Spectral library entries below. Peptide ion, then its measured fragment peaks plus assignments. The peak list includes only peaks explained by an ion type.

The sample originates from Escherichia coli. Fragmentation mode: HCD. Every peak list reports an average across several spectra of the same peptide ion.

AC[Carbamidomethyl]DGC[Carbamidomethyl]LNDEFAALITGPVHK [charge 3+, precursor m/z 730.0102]
moz=110.072 rel=33 annotation=imm H
moz=120.081 rel=100 annotation=imm F
moz=129.103 rel=18 annotation=y(1)-H2O
moz=147.113 rel=18 annotation=y(1)
moz=204.081 rel=14 annotation=a(2)
moz=232.076 rel=22 annotation=b(2)
moz=266.162 rel=15 annotation=y(2)-H2O
moz=284.173 rel=33 annotation=y(2)
moz=403.231 rel=23 annotation=internal FAAL
moz=480.293 rel=15 annotation=y(4)
moz=537.314 rel=38 annotation=y(5)
moz=638.364 rel=77 annotation=y(6)
moz=751.448 rel=52 annotation=y(7)
moz=864.532 rel=30 annotation=y(8)
moz=935.569 rel=32 annotation=y(9)
moz=1006.607 rel=23 annotation=y(10)
moz=1035.353 rel=23 annotation=b(9)
moz=1153.675 rel=14 annotation=y(11)
Confidence in the match: near certain

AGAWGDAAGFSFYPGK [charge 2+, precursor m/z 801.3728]
moz=120.081 rel=12 annotation=imm F
moz=129.066 rel=9 annotation=b(2)
moz=129.103 rel=11 annotation=y(1)-H2O
moz=130.087 rel=6 annotation=y(1)-NH3
moz=136.076 rel=10 annotation=imm Y
moz=147.113 rel=14 annotation=y(1)
moz=155.082 rel=10 annotation=internal PG
moz=159.092 rel=93 annotation=imm W
moz=186.124 rel=6 annotation=y(2)-H2O
moz=200.104 rel=10 annotation=b(3)
moz=204.135 rel=19 annotation=y(2)
moz=230.129 rel=6 annotation=internal AW-CO
moz=244.094 rel=3 annotation=internal GDA
moz=244.108 rel=3 annotation=internal WG
moz=258.124 rel=7 annotation=internal AW
moz=261.123 rel=2 annotation=internal YP
moz=283.177 rel=6 annotation=y(3)-H2O
moz=292.130 rel=3 annotation=internal GFS
moz=301.188 rel=100 annotation=y(3)
moz=358.188 rel=10 annotation=a(4)
moz=359.135 rel=8 annotation=internal WGD
moz=386.184 rel=7 annotation=b(4)
moz=415.210 rel=3 annotation=a(5)
moz=443.205 rel=6 annotation=b(5)
moz=446.240 rel=2 annotation=y(4)-H2O
moz=464.252 rel=22 annotation=y(4)
moz=540.222 rel=4 annotation=b(6)-H2O
moz=611.321 rel=4 annotation=y(5)
moz=698.352 rel=8 annotation=y(6)
moz=845.420 rel=3 annotation=y(7)
moz=902.443 rel=15 annotation=y(8)
moz=973.482 rel=10 annotation=y(9)
moz=1044.517 rel=8 annotation=y(10)
moz=1159.544 rel=6 annotation=y(11)
moz=1216.566 rel=19 annotation=y(12)
Confidence in the match: near certain

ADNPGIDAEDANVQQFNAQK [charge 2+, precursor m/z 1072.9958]
moz=155.082 rel=18 annotation=internal PG
moz=187.071 rel=10 annotation=b(2)
moz=212.103 rel=13 annotation=internal NP
moz=257.161 rel=9 annotation=y(2)-H2O
moz=258.145 rel=13 annotation=y(2)-NH3
moz=268.166 rel=18 annotation=internal PGI
moz=269.125 rel=12 annotation=internal NPG
moz=275.172 rel=19 annotation=y(2)
moz=301.114 rel=34 annotation=b(3)
moz=346.209 rel=29 annotation=y(3)
moz=383.192 rel=69 annotation=internal PGID
moz=438.162 rel=34 annotation=b(5)-NH3
moz=454.231 rel=22 annotation=internal PGIDA
moz=455.186 rel=35 annotation=b(5)
moz=460.251 rel=52 annotation=y(4)
moz=540.278 rel=14 annotation=a(6)
moz=551.246 rel=40 annotation=b(6)-NH3
moz=568.273 rel=30 annotation=b(6)
moz=583.273 rel=22 annotation=internal PGIDAE
moz=607.320 rel=55 annotation=y(5)
moz=666.273 rel=13 annotation=b(7)-NH3
moz=683.300 rel=9 annotation=b(7)
moz=718.352 rel=16 annotation=y(6)-NH3
moz=735.378 rel=46 annotation=y(6)
moz=737.309 rel=10 annotation=b(8)-NH3
moz=754.336 rel=11 annotation=b(8)
moz=846.412 rel=25 annotation=y(7)-NH3
moz=863.437 rel=62 annotation=y(7)
moz=866.357 rel=10 annotation=b(9)-NH3
moz=913.941 rel=8 annotation=y(17)-H2O++
moz=914.435 rel=16 annotation=y(17)-NH3++
moz=922.942 rel=81 annotation=y(17)++
moz=962.508 rel=29 annotation=y(8)
moz=1076.549 rel=38 annotation=y(9)
moz=1147.587 rel=43 annotation=y(10)
moz=1262.613 rel=53 annotation=y(11)
moz=1282.553 rel=8 annotation=b(13)
moz=1374.640 rel=8 annotation=y(12)-NH3
moz=1391.657 rel=41 annotation=y(12)
moz=1462.693 rel=45 annotation=y(13)
moz=1560.705 rel=16 annotation=y(14)-NH3
moz=1577.721 rel=100 annotation=y(14)
moz=1690.804 rel=14 annotation=y(15)
moz=1747.820 rel=15 annotation=y(16)
moz=1844.875 rel=9 annotation=y(17)
Confidence in the match: near certain

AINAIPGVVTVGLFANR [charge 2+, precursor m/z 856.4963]
moz=120.081 rel=8 annotation=imm F
moz=155.082 rel=7 annotation=internal PG
moz=157.134 rel=12 annotation=a(2)
moz=158.092 rel=9 annotation=y(1)-NH3
moz=175.119 rel=12 annotation=y(1)
moz=183.150 rel=5 annotation=internal IP-CO
moz=185.129 rel=15 annotation=b(2)
moz=211.144 rel=5 annotation=internal IP
moz=228.134 rel=4 annotation=internal IN
moz=254.150 rel=12 annotation=internal PGV
moz=271.177 rel=3 annotation=a(3)
moz=272.136 rel=3 annotation=y(2)-NH3
moz=342.214 rel=11 annotation=a(4)
moz=353.182 rel=3 annotation=b(4)-NH3
moz=353.219 rel=5 annotation=internal PGVV
moz=367.234 rel=3 annotation=internal IPGV
moz=370.209 rel=50 annotation=b(4)
moz=454.267 rel=3 annotation=internal PGVVT
moz=455.297 rel=3 annotation=a(5)
moz=483.293 rel=3 annotation=b(5)
moz=677.374 rel=6 annotation=y(6)
moz=776.445 rel=3 annotation=y(7)
moz=877.490 rel=7 annotation=y(8)
moz=976.560 rel=7 annotation=y(9)
moz=1132.649 rel=4 annotation=y(11)
moz=1212.678 rel=5 annotation=y(12)-NH3
moz=1229.702 rel=100 annotation=y(12)
moz=1342.787 rel=3 annotation=y(13)
Confidence in the match: near certain